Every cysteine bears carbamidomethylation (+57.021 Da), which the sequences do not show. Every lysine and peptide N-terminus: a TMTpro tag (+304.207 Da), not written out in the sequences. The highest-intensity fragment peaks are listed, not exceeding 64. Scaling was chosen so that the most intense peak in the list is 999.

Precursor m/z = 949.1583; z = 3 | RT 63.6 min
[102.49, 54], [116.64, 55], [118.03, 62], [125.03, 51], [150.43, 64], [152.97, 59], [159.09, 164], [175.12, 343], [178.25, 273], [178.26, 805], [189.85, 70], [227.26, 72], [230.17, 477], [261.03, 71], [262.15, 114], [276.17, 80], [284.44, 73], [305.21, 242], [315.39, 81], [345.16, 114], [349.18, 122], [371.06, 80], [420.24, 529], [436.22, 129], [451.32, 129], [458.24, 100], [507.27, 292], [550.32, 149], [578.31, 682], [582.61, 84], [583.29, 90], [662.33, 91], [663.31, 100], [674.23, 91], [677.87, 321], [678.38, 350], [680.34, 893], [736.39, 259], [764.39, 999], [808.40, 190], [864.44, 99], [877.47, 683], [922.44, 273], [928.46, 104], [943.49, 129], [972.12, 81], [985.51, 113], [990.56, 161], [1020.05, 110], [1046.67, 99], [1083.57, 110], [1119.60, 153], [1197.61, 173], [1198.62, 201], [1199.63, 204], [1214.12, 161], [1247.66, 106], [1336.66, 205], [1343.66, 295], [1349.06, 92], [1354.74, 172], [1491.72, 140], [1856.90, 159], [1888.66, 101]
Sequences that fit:
1. DSAWILEQEDKNQPFSSSR: 0.99
PTMs: only the fixed ones | Mass error: -0.3 ppm | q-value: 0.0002 | Protein match: Poly(A) RNA polymerase, mitochondrial (Mtpap, Q9D0D3) | Protein positions: 507-525 | Precursor neutral mass: 2844.453 Da | Stretches of unproven order: E9-D10, P14-F15
Matched peaks:
b4 764.39
y6 680.34
b5 877.47
b3 578.31
b1 420.24
y9^2+ isotope 678.38
y1 175.12
y9^2+ 677.87
b2 507.27
y8 922.44
a4 736.39
cleaved tag 305.21
y7 808.40
y9 1354.74
Imm-W 159.09
b6 990.56
b7 1119.60
a3 550.32
b10 1491.72
y4 436.22
p-NH3^3+ 943.49
y3 349.18
int. SAW 345.16
y2 262.15
b13^2+ 1083.57
b8 1247.66
y13^2+ 928.46
y6-NH3 663.31
int. SAWI 458.24
y6-H2O 662.33

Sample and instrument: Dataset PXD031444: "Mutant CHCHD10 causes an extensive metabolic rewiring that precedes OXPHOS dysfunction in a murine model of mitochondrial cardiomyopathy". In terms of species, the sample is from Mus musculus. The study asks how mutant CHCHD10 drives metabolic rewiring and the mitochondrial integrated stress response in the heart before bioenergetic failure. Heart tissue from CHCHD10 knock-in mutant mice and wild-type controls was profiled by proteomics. Conditions of this sample: material: heart. The digestion used trypsin. The instrument in this experiment was Orbitrap Fusion Lumos; ions were fragmented by HCD.